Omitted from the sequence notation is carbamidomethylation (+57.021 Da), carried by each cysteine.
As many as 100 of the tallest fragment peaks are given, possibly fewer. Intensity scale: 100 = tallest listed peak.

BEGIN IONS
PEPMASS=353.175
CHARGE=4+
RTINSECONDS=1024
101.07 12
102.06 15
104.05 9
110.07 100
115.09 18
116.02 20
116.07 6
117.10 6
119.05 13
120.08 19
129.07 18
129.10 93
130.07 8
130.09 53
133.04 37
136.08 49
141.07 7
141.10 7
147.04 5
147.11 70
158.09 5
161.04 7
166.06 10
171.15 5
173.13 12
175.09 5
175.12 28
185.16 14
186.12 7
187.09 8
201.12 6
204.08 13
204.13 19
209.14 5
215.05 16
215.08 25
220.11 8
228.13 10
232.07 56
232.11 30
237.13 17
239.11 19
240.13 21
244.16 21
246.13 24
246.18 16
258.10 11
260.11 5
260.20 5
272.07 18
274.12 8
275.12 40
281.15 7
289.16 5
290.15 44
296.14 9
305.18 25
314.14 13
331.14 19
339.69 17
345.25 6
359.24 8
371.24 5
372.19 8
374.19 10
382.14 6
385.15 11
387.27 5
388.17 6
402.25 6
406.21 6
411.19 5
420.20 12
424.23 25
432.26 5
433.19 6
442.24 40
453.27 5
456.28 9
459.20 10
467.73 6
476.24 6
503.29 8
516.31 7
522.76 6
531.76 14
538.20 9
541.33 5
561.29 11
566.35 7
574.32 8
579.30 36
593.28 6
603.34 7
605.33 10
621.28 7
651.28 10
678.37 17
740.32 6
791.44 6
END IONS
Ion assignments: imm(Q) = 101.07, imm(H) = 110.07, y1-18 = 129.10, y1-17 = 130.09, imm(C(cam)) = 133.04, y1 = 147.11, y2-18 = 186.12, a2 = 204.08, y2 = 204.13, b2 = 232.07, y5-18^2 = 281.15, y5^2 = 290.15, int. HTG = 296.14, y3 = 305.18, b3 = 331.14, y6^2 = 339.69, int. VHH = 374.19, int. CVQ = 388.17, y4-18 = 424.23, int. HHTG = 433.19, y4 = 442.24, b4 = 459.20, y8-17^2 = 467.73, y8^2 = 476.24, y9-17^2 = 531.76, y5-18 = 561.29, y5 = 579.30, y6 = 678.37, y7 = 791.44
ID: ACVQCLVHHTGK (firm)
Modified residues: only the fixed ones | Neutral mass: 1408.671 Da

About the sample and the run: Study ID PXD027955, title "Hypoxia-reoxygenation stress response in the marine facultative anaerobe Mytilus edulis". The origin of the sample is Mytilus edulis. Recorded for this sample: material: digestive gland mitochondria; extract: phosphoprotein enrichment; treatment: normoxic control. Enzyme: trypsin. Instrument used: Q Exactive.